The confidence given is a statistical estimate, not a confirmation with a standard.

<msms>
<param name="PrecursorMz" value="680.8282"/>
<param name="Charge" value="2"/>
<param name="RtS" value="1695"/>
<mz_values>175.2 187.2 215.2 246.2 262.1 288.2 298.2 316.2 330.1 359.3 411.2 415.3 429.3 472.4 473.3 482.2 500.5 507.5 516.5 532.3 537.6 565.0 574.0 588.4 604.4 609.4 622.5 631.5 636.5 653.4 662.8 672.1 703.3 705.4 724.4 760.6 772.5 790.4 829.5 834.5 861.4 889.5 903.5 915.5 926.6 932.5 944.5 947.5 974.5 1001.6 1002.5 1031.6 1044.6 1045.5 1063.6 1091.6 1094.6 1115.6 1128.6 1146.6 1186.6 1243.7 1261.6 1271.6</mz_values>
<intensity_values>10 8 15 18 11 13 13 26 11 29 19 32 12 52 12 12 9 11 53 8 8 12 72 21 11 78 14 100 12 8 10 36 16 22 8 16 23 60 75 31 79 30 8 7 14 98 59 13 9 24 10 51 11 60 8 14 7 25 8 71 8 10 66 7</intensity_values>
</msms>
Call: VDDSDGYHLLAR [99%]
PTMs: none
Chemical formula: C58H89N17O21
Error: -0.0 ppm
Matched intensity: 59%
Order not fixed by the main ion series: none
Annotation: y11 2+ (631.5) | y5 (609.4) | y7 (829.5) | y10 2+ (574.0) | y10 (1146.6) | y11 (1261.6) | y8 (944.5) | y9 2+ (516.5) | y4 (472.4) | y9 (1031.6) | precursor-H2O 2+ (672.1) | y7 2+ (415.3) | b8 (889.5) | y3 (359.3) | b10 (1115.6) | y6 (772.5) | y2 (246.2) | b2 (215.2) | y11-H2O 2+ (622.5) | y8-H2O (926.6) | y10-H2O 2+ (565.0) | y4 isotope (473.3) | y9-H2O 2+ (507.5) | b3 (330.1) | y1 (175.2) | b9 (1002.5) | b5 (532.3) | b11 (1186.6) | a2 (187.2) | y10-H2O (1128.6)

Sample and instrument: The sample: run type: fraction series; organism: Candidatus Nanohaloarchaeum antarcticus with Halorubrum lacusprofundi (enrichment co-culture); material: cells (whole cell protein extract); extract: SDS-PAGE gel slice, in-gel trypsin digest; fraction: gel slice 175-315 kDa. Proteolysis was carried out with trypsin. Analysis was carried out on Orbitrap Fusion Lumos. Fragments were measured at unit resolution, so match them within 0.5 m/z.